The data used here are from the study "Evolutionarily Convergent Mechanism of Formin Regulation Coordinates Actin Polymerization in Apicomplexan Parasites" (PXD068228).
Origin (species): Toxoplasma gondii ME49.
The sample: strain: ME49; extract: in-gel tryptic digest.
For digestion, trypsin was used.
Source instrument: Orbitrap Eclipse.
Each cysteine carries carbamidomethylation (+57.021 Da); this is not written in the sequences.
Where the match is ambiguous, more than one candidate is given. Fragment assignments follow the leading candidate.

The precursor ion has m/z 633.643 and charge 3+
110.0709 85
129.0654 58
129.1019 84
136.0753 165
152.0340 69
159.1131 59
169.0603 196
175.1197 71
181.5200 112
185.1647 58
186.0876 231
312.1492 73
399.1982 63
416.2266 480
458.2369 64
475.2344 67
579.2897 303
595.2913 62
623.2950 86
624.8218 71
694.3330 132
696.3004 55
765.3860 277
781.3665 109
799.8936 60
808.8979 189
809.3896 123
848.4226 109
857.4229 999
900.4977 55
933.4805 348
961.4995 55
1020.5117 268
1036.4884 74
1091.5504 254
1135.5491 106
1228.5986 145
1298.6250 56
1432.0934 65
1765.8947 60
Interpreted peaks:
immonium H: 110.0709
immonium Y: 136.0753
b2-NH3: 169.0603
y1: 175.1197
b2: 186.0876
y4-NH3: 399.1982
y4: 416.2266
y9-H2O^2: 458.2369
y5: 579.2897
int(PSGPFH): 623.2950
y7: 765.3860
y16-H2O^2: 799.8936
y16^2: 808.8979
y17-H2O^2: 848.4226
y17^2: 857.4229
y9: 933.4805
y10: 1020.5117
y11: 1091.5504
y12: 1228.5986
Ranking:
- GQPSGPFHASPASVYPSGR (prob. 99%)
Molecular formula: C84H123N25O26; Monoisotopic mass: 1897.9071 Da; Bonds covered: 10 of 18; Protein: RNA recognition motif-containing protein (TGME49_270880, S8F1H5); Residues: 584-602; Measured neutral mass: 1897.907 Da